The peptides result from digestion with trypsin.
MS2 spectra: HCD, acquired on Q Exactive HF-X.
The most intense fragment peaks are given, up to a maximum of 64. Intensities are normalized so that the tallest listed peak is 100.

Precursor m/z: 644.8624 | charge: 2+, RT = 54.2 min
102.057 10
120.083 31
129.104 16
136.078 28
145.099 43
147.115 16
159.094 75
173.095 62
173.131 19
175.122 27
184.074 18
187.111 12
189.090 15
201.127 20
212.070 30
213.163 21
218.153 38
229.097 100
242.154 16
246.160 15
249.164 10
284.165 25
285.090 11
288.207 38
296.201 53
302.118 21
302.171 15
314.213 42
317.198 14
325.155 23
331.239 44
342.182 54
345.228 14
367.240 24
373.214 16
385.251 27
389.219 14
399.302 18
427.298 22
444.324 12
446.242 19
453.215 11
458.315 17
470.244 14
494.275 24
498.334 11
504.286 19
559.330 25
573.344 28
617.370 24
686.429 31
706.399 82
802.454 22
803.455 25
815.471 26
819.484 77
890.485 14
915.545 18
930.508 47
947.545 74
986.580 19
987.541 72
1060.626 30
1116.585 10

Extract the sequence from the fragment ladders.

Precursor m/z 644.8624, charge 2+, neutral mass 1287.710 Da.

y series, C-terminal residue first, counted from water plus a proton (19.018):
y1 175.122: +156.104 = R
y2 246.160: +71.038 = A
y3 317.198: +71.038 = A
y4 446.242: +129.044 = E
y5 559.330: +113.088 = L/I
y6 706.399: +147.069 = F
y7 819.484: +113.085 = L/I
y8 947.545: +128.061 = Q
y9 1060.626: +113.081 = L/I
Gap from the last y ion to MH+: 228.09 = a mass that would fit D + L/I, or E + V, or M + P, or N + N

In the b series, reading runs from the N-terminus and begins at a proton (1.007):
b2 229.097: +228.090 = a mass that would fit M + P, or N + N
b3 342.182: +113.085 = L/I
b4 470.244: +128.062 = Q

What the steps support is [gap 228.090]LQLFLEAAR; they leave the rest open. Mass does not tell L from I, so L stands for either.

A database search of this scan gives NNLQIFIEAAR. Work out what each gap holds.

NN weighs 228.086, for the gap of 228.090.
Whole peptide: calculated 1287.694 Da, measured 1287.710.

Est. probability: 0.99
What each peak is:
| m/z | ion |
|---|---|
| 175.122 | y1 |
| 246.160 | y2 |
| 317.198 | y3 |
| 446.242 | y4 |
| 559.330 | y5 |
| 706.399 | y6 |
| 819.484 | y7 |
| 947.545 | y8 |
| 1060.626 | y9 |
| 229.097 | b2 |
| 342.182 | b3 |
| 470.244 | b4 |
| 802.454 | y7-NH3 |
| 212.070 | b2-NH3 |
| 325.155 | b3-NH3 |
| 453.215 | b4-NH3 |
| 102.057 | imm(E) |
| 120.083 | imm(F) |
Probable co-eluting peptide: TAEPSWLTDLR (2+, m/z 644.84): b2 173.095, y2 288.207, y4 504.286, y5 617.370, y6 803.455, y7 890.485, y8 987.541, y9 1116.585